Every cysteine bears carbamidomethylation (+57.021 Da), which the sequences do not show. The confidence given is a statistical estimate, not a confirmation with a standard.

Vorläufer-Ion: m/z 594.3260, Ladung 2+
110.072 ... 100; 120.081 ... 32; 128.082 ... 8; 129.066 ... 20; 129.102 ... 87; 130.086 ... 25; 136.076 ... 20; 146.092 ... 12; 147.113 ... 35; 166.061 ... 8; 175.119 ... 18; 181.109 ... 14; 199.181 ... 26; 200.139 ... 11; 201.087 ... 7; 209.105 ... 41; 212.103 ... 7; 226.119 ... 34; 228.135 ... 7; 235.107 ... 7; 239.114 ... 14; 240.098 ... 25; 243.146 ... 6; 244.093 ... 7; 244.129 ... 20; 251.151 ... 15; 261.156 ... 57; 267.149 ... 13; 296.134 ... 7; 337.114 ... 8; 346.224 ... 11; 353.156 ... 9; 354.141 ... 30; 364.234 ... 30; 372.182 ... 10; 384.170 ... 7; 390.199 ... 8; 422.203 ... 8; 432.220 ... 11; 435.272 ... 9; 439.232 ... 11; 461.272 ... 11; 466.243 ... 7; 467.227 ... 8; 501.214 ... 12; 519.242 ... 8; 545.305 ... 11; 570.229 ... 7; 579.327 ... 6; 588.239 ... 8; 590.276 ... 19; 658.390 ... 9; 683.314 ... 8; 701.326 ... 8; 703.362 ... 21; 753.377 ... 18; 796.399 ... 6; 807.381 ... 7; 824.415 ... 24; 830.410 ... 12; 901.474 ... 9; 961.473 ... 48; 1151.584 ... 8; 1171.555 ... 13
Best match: LIHAYESLNK - near certain
Modifications: none; Calculated monoisotopic mass: 1186.6346 Da; Bonds covered: 6 of 9; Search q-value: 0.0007; Source protein: LOW QUALITY PROTEIN: CLIP-associating protein (LOC118280082, A0A9R0F4G4); Protein positions: 1358-1367; Taxon: Spodoptera frugiperda
What each peak is:
y1 147.11
y2 261.16
y4 461.27
y6 753.38
y7 824.42
y8 961.47
b3 364.23
b4 435.27
y1-H2O 129.10
y1-NH3 130.09
y2-H2O 243.15
y2-NH3 244.13
y7-NH3 807.38
b3-H2O 346.22
b7-H2O 796.40
a2 199.18
imm. H 110.07
imm. Y 136.08

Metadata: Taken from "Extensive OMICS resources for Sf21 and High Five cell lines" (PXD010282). Species in the dataset: Spodoptera frugiperda and Trichoplusia ni. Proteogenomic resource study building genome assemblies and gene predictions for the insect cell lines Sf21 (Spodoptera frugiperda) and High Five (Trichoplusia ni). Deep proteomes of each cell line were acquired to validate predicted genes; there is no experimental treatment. Protease used: trypsin. Fragment peaks have been charge-reduced to 1+ wherever their charge could be determined.